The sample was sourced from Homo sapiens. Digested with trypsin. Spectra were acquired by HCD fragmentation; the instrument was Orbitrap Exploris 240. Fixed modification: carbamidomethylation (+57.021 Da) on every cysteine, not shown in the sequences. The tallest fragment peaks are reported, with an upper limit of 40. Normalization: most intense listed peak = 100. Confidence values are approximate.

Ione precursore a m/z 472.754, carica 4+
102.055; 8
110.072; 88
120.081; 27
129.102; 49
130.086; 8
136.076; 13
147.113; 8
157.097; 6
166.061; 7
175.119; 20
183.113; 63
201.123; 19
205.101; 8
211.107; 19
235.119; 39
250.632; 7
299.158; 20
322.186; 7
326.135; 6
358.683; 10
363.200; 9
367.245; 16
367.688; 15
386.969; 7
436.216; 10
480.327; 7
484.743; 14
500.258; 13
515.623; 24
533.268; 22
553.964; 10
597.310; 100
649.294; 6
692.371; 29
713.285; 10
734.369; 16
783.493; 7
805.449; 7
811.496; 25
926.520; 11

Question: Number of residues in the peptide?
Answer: It contains 16 residues.

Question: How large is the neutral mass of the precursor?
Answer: 1886.987 Da; that is (m/z − 1.00728) times 4.

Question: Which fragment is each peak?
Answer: 175.12 y1 | 363.20 y3 | 500.26 y4 | 250.63 y4++ | 597.31 y5 | 299.16 y5++ | 734.37 y6 | 367.69 y6++ | 436.22 y7++ | 484.74 y8++ | 533.27 y9++ | 515.62 y13+++ | 386.97 y13++++ | 553.96 y14+++ | 358.68 y6-H2O++ | 211.11 b2-H2O | 326.14 b3-H2O | 692.37 b6-H2O | 805.45 b7-H2O | 102.06 a1 | 201.12 a2 | 235.12 int(PH) | 367.25 int(PLR) | 480.33 int(PLRI) | 110.07 immonium H

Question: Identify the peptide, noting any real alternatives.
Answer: EVDPLRIPPHHPHTSR
Estimated confidence: firm, 99%